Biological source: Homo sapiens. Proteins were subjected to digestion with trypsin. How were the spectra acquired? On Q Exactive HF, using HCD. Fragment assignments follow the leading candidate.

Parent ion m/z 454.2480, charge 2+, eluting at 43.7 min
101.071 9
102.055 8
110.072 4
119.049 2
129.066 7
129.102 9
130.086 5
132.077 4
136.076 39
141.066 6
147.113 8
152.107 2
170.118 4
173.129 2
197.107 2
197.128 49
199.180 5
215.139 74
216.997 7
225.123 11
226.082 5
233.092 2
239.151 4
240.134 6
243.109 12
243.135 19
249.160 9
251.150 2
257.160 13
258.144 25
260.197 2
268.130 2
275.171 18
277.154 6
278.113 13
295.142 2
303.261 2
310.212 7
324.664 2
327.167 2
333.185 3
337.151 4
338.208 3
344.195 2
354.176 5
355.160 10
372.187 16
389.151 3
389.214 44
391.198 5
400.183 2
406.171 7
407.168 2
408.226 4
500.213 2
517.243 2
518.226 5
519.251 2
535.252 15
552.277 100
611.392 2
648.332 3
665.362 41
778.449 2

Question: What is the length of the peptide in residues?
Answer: The peptide has 7 residues.

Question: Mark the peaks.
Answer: [(147.11, "y1"), (275.17, "y2"), (389.21, "y3"), (552.28, "y4"), (665.36, "y5"), (333.19, "y5++"), (778.45, "y6"), (243.14, "b2"), (129.10, "y1-H2O"), (130.09, "y1-NH3"), (257.16, "y2-H2O"), (258.14, "y2-NH3"), (372.19, "y3-NH3"), (535.25, "y4-NH3"), (268.13, "y4-NH3++"), (648.33, "y5-NH3"), (225.12, "b2-H2O"), (338.21, "b3-H2O"), (102.06, "a1"), (215.14, "a2"), (243.11, "internal-NQ"), (249.16, "internal-IY-CO"), (277.15, "internal-IY"), (278.11, "internal-YN"), (391.20, "internal-IYN"), (406.17, "internal-YNQ"), (101.07, "Q immonium"), (136.08, "Y immonium")]

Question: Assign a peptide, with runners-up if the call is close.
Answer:
  ELIYNQK (confident)